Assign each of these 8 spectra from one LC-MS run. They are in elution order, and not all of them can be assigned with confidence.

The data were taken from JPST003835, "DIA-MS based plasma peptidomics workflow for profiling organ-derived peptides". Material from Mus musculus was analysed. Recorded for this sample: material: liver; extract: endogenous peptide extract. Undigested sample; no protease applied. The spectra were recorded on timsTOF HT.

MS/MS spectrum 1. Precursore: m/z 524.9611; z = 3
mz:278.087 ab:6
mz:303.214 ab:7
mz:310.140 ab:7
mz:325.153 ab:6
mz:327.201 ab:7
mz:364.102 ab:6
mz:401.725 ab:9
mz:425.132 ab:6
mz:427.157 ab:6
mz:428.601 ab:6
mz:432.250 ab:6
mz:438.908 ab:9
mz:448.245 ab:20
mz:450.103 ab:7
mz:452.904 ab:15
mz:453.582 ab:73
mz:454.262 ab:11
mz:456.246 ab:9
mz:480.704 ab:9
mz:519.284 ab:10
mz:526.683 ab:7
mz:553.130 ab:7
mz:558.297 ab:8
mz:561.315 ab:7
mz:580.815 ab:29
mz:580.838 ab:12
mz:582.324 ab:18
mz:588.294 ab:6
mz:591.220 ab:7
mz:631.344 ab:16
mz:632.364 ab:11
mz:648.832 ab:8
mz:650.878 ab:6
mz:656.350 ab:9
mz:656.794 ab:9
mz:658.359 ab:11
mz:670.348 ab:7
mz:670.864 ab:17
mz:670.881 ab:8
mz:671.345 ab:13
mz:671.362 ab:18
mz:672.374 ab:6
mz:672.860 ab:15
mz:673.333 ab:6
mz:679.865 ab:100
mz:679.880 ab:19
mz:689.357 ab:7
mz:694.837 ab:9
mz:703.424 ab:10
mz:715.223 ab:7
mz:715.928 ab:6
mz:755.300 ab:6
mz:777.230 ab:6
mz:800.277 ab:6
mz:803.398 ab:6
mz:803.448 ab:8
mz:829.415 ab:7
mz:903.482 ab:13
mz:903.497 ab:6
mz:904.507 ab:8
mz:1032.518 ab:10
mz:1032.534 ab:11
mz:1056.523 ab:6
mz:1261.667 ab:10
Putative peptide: TLPTKETIEQEKR
ID confidence: 0.99
Backbone bonds with an ion: 9 of 12 | Species: Mus musculus
Annotation: 303.21 [y2]; 432.25 [y3]; 689.36 [y5]; 401.73 [y6 2+]; 903.50 [y7]; 1032.53 [y8]; 580.82 [y9 2+]; 1261.67 [y10]; 631.34 [y10 2+]; 679.87 [y11 2+]; 453.58 [y11 3+]; 671.35 [y5-H2O]; 670.86 [y11-H2O 2+]; 671.36 [y11-NH3 2+]; 519.28 [precursor-NH3 3+]; 327.20 [int. PTK]; 456.25 [int. PTKE]

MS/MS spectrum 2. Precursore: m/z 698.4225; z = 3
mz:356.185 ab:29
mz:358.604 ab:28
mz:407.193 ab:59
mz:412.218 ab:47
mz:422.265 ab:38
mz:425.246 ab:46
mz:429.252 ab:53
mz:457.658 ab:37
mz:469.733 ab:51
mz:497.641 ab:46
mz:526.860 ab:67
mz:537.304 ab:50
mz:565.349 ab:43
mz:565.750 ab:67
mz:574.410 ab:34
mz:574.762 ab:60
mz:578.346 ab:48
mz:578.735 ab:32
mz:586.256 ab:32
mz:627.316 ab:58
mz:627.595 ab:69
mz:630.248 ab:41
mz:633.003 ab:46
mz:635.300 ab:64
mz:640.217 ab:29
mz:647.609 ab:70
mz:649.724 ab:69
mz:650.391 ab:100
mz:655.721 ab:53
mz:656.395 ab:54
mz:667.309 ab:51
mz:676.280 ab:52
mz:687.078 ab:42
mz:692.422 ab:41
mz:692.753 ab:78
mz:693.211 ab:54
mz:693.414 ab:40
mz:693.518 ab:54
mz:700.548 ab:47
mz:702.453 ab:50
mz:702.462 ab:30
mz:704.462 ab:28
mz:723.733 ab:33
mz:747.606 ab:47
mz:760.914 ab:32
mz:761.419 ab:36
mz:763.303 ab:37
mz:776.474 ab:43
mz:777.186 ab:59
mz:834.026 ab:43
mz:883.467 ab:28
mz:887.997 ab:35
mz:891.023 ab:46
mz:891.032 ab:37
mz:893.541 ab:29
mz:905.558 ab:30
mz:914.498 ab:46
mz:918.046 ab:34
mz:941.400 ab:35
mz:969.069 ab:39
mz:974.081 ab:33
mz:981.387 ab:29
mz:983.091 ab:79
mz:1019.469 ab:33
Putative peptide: KGKDIKGVSEIVHEGKKIK
ID confidence: 0.90
Backbone bonds with an ion: 6 of 18 | Species: Mus musculus
Annotation: 702.45 [y6]; 776.47 [y14 2+]; 983.09 [y18 2+]; 429.25 [b4]; 578.35 [b11 2+]; 974.08 [b18 2+]; 412.22 [b4-NH3]; 692.42 [precursor-H2O 3+]; 692.75 [precursor-NH3 3+]

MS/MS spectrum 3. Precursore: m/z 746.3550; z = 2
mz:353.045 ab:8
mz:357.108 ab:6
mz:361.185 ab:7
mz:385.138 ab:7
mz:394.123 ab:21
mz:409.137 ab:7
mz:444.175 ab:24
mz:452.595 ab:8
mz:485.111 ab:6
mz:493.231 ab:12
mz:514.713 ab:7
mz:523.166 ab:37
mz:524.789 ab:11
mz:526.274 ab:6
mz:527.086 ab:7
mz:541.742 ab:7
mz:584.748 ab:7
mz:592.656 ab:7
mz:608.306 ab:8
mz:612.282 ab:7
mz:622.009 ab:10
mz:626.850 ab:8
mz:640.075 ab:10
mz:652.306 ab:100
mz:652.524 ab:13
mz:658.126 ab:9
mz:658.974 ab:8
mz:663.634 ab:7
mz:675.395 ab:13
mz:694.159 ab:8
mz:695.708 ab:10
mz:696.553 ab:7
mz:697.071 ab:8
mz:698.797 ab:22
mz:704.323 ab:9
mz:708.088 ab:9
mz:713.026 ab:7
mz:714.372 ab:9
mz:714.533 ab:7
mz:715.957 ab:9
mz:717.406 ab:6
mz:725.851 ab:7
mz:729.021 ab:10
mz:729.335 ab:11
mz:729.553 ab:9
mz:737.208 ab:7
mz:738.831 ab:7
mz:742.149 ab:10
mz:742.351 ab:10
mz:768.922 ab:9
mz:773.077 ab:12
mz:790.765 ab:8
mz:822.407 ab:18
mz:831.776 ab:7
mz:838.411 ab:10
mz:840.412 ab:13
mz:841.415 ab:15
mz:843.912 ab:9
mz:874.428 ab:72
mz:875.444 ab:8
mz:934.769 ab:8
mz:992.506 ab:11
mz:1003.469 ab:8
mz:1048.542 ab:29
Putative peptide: EGEQPISVPPSTNH
ID confidence: 0.60
Annotation: 652.31 [y6]; 838.41 [y8]; 1048.54 [y10]; 444.18 [b4]; 840.41 [b8]; 822.41 [b8-H2O]

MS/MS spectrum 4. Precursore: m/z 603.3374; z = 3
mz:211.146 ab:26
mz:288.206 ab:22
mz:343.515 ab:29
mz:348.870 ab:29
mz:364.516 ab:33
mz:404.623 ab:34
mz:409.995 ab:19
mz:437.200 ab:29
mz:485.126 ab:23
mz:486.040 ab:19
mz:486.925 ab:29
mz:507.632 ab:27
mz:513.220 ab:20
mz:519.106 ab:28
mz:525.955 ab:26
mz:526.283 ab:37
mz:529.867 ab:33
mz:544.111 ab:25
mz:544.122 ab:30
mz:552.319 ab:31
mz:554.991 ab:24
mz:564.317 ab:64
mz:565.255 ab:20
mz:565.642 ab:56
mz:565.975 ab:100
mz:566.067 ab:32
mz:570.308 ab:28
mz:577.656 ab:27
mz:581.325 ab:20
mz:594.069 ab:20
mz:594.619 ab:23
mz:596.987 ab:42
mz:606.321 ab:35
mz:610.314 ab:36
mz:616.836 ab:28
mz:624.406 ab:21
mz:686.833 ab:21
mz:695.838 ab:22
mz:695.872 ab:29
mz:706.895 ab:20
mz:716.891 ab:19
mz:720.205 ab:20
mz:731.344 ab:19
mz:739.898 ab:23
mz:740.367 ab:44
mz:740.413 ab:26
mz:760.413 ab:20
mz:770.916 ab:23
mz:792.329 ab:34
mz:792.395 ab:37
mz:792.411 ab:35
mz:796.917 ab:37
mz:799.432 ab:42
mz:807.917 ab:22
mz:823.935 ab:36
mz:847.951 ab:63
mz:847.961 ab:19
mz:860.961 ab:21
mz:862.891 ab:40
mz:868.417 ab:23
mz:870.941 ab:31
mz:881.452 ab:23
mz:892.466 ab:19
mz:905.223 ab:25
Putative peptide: LPGELAKHAVSEGTKAVT
ID confidence: 0.90
Backbone bonds with an ion: 8 of 17
Annotation: 792.41 [y8]; 770.92 [y15 2+]; 799.43 [y16 2+]; 847.96 [y17 2+]; 565.64 [y17 3+]; 211.15 [b2]; 581.33 [b6]; 552.32 [b11 2+]; 616.84 [b12 2+]; 695.87 [b14 2+]; 565.98 [y17 3+ M+1]

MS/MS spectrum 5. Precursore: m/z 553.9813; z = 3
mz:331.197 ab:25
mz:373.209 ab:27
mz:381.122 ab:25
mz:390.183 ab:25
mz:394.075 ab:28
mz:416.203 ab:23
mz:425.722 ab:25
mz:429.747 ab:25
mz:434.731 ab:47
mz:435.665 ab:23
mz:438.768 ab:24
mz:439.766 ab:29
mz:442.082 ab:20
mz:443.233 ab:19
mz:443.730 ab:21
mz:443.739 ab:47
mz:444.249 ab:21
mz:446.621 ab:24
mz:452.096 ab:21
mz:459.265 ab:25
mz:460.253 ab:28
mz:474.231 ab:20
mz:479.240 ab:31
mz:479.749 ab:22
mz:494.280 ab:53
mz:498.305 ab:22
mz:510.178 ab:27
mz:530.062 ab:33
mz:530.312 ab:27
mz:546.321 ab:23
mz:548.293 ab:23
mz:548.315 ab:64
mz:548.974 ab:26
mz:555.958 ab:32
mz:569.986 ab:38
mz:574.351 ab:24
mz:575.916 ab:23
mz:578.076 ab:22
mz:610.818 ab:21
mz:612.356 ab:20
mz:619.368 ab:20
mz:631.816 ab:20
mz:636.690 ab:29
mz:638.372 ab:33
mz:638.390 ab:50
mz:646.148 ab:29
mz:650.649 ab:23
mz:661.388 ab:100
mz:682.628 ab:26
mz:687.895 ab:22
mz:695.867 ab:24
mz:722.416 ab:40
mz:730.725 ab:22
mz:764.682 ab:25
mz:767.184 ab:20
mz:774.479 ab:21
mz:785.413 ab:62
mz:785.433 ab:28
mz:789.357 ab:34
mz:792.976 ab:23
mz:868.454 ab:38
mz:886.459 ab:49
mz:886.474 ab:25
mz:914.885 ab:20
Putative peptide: RLEVGTETIIDKSKA
ID confidence: 0.90
Backbone bonds with an ion: 5 of 14 | Species: Mus musculus
Annotation: 661.39 [y6]; 331.20 [y6 2+]; 774.48 [y7]; 695.87 [y13 2+]; 498.31 [b4]; 785.41 [b7]; 886.46 [b8]; 443.74 [b8 2+]; 429.75 [y8-NH3 2+]; 494.28 [y9-NH3 2+]; 638.37 [b6-H2O]; 868.45 [b8-H2O]; 434.73 [b8-H2O 2+]; 548.32 [precursor-NH3 3+]

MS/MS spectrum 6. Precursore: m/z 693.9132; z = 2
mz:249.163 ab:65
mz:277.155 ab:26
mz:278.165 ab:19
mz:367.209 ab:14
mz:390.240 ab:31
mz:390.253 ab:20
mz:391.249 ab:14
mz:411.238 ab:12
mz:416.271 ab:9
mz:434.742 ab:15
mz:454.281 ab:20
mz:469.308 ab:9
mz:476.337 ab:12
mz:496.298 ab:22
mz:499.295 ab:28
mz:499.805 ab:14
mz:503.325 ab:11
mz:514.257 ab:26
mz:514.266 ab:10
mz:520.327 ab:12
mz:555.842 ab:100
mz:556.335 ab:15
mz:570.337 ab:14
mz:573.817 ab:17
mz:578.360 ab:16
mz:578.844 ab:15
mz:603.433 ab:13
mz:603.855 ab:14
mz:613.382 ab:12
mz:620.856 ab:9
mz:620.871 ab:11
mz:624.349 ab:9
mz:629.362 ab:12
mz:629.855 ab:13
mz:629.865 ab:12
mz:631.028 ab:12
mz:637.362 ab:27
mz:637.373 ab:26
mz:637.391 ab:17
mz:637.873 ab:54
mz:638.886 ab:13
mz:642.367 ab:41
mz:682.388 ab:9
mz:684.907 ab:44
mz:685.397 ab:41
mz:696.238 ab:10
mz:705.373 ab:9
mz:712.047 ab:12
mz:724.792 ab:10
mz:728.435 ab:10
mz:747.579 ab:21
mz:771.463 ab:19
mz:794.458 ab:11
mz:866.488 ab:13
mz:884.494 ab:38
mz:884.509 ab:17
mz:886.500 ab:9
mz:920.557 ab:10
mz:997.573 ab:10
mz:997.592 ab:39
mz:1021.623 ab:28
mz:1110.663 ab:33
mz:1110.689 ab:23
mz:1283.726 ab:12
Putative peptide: IYLLNKKFYGK
ID confidence: 0.99
Backbone bonds with an ion: 7 of 10 | Species: Mus musculus
Annotation: 514.27 [y4]; 642.37 [y5]; 884.49 [y7]; 997.59 [y8]; 499.30 [y8 2+]; 1110.66 [y9]; 555.84 [y9 2+]; 637.37 [y10 2+]; 277.16 [b2]; 390.24 [b3]; 503.33 [b4]; 620.86 [b10 2+]; 728.44 [b6-NH3]; 249.16 [a2]; 684.91 [precursor-H2O 2+]; 685.40 [precursor-NH3 2+]

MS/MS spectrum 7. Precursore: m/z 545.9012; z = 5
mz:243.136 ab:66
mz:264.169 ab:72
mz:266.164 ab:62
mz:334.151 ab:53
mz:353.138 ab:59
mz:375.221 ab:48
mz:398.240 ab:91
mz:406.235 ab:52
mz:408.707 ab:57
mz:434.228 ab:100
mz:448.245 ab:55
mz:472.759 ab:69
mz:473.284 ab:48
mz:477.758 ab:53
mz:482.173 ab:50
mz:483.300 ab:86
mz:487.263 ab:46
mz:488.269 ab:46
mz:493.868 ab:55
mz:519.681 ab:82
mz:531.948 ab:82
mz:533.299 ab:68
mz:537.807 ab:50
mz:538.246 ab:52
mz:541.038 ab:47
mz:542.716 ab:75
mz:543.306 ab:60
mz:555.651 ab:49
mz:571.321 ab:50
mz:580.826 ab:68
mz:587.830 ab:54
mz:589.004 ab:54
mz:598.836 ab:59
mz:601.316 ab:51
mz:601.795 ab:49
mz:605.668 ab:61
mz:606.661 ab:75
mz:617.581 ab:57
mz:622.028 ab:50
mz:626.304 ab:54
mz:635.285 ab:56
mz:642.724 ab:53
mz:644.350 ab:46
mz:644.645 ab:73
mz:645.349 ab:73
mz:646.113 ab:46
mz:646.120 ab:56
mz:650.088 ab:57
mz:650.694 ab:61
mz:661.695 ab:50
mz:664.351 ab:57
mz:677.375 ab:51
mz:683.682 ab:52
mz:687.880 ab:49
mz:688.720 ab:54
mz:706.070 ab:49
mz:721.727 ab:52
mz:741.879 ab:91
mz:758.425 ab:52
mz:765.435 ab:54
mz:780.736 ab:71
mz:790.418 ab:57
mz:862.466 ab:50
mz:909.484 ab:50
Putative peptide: FWTKTLPQKIQELKGSQDKHAEL
ID confidence: 0.60
Annotation: 741.88 [y13 2+]; 862.47 [y15 2+]; 721.73 [y19 3+]; 334.15 [b2]; 664.35 [b5]; 243.14 [y2-H2O]; 677.38 [b11-H2O 2+]

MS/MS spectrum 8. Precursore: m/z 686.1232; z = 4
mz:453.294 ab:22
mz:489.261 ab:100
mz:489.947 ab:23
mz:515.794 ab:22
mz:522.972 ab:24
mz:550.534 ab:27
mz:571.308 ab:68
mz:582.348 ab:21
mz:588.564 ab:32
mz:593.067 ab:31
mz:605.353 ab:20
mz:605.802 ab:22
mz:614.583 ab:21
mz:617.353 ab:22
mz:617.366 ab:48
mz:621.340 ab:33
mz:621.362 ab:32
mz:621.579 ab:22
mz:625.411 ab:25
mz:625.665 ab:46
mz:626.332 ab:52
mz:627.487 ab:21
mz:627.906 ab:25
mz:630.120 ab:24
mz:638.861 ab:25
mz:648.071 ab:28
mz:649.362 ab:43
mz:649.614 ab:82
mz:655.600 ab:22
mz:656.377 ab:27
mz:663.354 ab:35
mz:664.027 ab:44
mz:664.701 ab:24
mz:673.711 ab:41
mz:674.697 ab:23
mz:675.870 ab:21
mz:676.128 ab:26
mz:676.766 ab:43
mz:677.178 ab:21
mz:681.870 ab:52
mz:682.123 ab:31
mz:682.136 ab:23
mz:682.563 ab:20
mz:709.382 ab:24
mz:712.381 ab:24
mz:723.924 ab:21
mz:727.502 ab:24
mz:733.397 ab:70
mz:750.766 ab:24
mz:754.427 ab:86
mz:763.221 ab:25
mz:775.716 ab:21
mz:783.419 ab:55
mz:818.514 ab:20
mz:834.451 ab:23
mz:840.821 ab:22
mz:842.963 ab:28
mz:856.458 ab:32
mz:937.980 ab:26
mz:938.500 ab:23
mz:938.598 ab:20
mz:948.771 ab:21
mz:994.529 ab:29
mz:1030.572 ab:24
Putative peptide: LRRPPGREAYPGDVFYLHSRLLE
ID confidence: 0.90
Backbone bonds with an ion: 6 of 22 | Species: Mus musculus
Annotation: 617.37 [y5]; 754.43 [y6]; 1030.57 [y8]; 515.79 [y8 2+]; 638.86 [y10 2+]; 675.87 [b12 2+]; 733.40 [b13 2+]; 489.26 [b13 3+]; 856.46 [b15 2+]; 571.31 [b15 3+]; 937.98 [b16 2+]; 625.67 [b16 3+]; 994.53 [b17 2+]; 663.35 [b17 3+]; 681.87 [precursor-NH3 4+]; 682.12 [precursor-NH3 4+ M+1]